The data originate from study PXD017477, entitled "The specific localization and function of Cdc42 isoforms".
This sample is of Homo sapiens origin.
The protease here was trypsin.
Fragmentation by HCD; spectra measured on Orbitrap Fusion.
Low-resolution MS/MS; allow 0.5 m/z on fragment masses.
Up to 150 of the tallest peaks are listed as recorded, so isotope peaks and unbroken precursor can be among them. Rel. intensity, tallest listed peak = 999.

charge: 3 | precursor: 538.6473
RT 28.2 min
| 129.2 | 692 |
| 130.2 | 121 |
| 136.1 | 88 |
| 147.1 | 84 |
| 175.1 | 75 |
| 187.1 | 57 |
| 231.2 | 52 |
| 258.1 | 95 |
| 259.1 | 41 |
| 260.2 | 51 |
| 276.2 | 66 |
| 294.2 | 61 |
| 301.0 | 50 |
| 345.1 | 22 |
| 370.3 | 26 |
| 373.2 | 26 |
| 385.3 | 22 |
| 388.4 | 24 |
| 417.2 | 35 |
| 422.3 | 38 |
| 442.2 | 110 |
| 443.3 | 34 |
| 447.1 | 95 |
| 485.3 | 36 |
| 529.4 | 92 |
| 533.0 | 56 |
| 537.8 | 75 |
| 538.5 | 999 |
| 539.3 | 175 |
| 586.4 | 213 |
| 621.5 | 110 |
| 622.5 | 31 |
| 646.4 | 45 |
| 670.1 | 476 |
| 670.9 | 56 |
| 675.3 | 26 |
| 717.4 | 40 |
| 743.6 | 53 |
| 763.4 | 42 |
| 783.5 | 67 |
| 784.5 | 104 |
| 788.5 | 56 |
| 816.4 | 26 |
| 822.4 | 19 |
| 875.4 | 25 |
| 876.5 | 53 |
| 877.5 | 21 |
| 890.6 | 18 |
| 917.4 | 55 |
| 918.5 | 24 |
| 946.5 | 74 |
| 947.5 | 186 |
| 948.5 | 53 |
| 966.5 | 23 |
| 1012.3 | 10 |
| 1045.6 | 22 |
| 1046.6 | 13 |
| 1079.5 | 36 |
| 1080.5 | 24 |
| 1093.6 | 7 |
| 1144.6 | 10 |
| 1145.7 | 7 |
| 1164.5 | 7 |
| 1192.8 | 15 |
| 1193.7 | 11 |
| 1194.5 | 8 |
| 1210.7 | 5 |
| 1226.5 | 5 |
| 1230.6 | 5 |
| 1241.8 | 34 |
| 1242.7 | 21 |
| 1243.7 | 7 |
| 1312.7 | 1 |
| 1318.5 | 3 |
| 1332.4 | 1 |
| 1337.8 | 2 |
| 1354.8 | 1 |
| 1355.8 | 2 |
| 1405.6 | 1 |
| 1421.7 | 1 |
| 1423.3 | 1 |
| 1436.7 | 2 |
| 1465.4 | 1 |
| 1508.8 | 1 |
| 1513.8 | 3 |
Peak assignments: 147.1 y(1) +K, 260.2 y(2) +I, 646.4 y(6), 717.4 y(7) +A, 788.5 y(8) +A, 917.4 y(9) +E, 1045.6 y(10) +K, 1144.6 y(11) +V, 670.1 y(13)(2+) +PP, 447.1 y(13)(3+), 743.6 y(14)(2+) +F, 276.2 b(2) +KF, 1354.8 b(13), 129.2 y(1)-H2O, 258.1 b(2)-H2O, 1079.5 b(10)-H2O, 345.1 a(3), 442.2 a(4), 621.5 b(12)(2+) or y(12)(2+), 533.0 prec-H2O(3+), 918.5 y(9)+i, 1046.6 y(10)+i, 1145.7 y(11)+i
Call: KFPPVKEAAESGIIK (confident)
Mods: none | Elemental formula: C75H124N18O21 | Monoisotopic mass: 1612.9188 Da | Explained intensity: 40% | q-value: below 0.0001 | Source protein: Protein MON2 homolog (MON2, Q7Z3U7) | Taxon: Homo sapiens | Order taken from the database: E10-I13